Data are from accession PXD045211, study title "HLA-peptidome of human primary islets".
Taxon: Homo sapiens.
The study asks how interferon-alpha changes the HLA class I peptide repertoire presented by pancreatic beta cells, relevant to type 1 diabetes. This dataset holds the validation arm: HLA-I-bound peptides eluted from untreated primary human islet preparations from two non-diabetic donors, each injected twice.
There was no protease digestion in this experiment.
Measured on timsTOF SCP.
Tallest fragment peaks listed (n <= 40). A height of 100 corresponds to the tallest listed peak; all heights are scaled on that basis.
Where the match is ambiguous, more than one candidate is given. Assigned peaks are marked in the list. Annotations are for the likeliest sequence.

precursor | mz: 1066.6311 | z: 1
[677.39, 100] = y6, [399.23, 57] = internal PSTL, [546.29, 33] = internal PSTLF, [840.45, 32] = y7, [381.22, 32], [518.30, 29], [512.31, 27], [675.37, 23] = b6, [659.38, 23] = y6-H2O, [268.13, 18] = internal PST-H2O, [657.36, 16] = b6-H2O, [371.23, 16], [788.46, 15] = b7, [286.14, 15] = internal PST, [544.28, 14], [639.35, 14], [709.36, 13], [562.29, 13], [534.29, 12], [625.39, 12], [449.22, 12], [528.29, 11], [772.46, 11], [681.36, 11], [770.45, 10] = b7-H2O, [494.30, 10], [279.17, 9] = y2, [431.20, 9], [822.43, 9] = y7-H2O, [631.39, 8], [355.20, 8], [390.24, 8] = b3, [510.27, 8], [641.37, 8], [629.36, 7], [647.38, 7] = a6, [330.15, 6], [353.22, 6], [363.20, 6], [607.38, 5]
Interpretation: ILYPSTLFL [80%]; else YLLDGILFI [15%]
The fragments do not clearly separate these candidates.